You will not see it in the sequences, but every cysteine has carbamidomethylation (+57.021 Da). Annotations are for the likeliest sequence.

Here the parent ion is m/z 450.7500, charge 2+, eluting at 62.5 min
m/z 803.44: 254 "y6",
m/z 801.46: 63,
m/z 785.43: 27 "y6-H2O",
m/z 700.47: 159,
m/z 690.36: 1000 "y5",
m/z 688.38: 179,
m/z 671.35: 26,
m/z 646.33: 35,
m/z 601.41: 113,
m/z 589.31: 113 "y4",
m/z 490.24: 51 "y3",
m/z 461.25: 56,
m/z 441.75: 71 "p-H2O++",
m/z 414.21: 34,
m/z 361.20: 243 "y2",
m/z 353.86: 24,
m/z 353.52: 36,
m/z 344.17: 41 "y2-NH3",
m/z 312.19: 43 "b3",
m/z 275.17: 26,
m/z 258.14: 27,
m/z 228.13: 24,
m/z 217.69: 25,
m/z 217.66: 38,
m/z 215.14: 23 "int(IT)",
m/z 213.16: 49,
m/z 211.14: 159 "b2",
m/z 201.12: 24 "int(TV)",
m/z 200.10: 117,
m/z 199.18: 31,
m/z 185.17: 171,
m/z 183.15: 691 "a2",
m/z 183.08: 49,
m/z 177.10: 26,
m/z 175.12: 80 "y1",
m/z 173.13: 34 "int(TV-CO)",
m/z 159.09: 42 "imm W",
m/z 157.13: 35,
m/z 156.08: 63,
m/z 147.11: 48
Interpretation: PITVEWR
Est. probability: 75%
Other possibilities: PLTVEWR (25%)
The I/L forms fit the peaks equally well.
Neutral mass: 899.485 Da

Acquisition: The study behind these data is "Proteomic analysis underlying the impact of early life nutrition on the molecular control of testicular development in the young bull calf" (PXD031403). Taxon: Bos taurus. Sample conditions: material: testes parenchyma. Proteins were cut into peptides with trypsin. Mass spectrometer Q Exactive, fragmentation HCD.